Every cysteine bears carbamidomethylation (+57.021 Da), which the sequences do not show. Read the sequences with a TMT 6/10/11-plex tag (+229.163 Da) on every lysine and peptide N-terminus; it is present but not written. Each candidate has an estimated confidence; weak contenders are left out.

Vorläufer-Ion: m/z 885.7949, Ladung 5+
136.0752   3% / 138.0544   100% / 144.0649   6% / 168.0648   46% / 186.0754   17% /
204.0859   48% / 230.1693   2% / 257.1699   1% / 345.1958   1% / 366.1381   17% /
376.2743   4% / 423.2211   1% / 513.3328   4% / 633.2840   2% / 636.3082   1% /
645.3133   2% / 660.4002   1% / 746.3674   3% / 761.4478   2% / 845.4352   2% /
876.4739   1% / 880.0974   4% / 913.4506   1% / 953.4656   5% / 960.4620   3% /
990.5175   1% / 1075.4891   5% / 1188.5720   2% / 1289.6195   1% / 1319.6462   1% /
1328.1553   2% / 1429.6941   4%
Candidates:
1) DQCIVDDITYNVNDTFHK with an N-glycan of about 1769 Da, composition not settled, taking the precursor as the M+1 isotope peak: 90%
Measured neutral mass: 4423.938 Da
Fragment assignments:
136.0752   3% [Y immonium] / 138.0544   100% [HexNAc fragment] / 144.0649   6% [HexNAc fragment] / 168.0648   46% [HexNAc-2H2O] / 186.0754   17% [HexNAc-H2O] /
204.0859   48% [HexNAc] / 230.1693   2% [tag ion] / 257.1699   1% [y2++] / 345.1958   1% [b1] / 366.1381   17% [HexHexNAc] /
376.2743   4% [y1] / 423.2211   1% [?] / 513.3328   4% [y2] / 633.2840   2% [b3] / 636.3082   1% [?] /
645.3133   2% [?] / 660.4002   1% [y3] / 746.3674   3% [b4] / 761.4478   2% [y4] / 845.4352   2% [b5] /
876.4739   1% [y5] / 880.0974   4% [?] / 913.4506   1% [?] / 953.4656   5% [Y1+++] / 960.4620   3% [b6] /
990.5175   1% [y6] / 1075.4891   5% [b7] / 1188.5720   2% [b8] / 1289.6195   1% [b9] / 1319.6462   1% [?] /
1328.1553   2% [Y0++] / 1429.6941   4% [Y1++]

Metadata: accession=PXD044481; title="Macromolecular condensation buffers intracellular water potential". Sample origin: Mus musculus. Experimental condition: material: primary lung fibroblasts; tmt channels: control, hypoosmotic, hyperosmotic, low temperature, high temperature (duplicates) mixed in one run. Proteins were proteolysed with trypsin. Measured on Q Exactive (HCD).